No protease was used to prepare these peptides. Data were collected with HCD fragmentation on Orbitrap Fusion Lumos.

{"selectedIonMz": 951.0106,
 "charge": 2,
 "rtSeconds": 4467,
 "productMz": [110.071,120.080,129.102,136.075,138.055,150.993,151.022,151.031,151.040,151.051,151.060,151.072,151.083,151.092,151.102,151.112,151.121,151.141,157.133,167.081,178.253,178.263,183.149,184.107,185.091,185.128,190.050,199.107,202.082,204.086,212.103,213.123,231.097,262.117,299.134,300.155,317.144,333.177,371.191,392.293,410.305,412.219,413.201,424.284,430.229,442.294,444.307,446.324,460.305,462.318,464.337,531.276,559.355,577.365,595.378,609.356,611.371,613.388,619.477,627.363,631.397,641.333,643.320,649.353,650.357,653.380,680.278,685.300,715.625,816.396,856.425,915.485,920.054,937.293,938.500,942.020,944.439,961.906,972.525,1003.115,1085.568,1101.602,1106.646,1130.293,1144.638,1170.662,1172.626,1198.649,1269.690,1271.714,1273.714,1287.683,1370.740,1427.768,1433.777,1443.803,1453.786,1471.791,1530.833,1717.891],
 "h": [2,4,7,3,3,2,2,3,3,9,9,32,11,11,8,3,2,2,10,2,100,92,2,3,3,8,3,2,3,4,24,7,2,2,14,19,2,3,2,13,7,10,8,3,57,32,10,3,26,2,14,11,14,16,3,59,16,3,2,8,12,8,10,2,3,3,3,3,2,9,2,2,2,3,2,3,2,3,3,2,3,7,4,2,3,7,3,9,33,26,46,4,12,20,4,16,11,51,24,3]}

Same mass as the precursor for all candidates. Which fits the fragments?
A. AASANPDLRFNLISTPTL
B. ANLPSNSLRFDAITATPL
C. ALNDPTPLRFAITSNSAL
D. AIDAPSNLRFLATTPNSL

D
Series b and y, matched ions: 1 for A, 2 for B, 2 for C and 15 for D.

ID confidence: 0.99
Ion assignments:
333.177  y3
430.229  y4
531.276  y5
1433.777  y13
1530.833  y14
915.485  y17^2+
185.128  b2
300.155  b3
371.191  b4
938.500  b9
1085.568  b10
1198.649  b11
1269.690  b12
1370.740  b13
1471.791  b14
412.219  y4-H2O
413.201  y4-NH3
1101.602  y10-H2O
1453.786  b14-H2O
157.133  a2
1170.662  a11
942.020  prec-H2O^2+
299.134  internal-PSN
120.080  imm(F)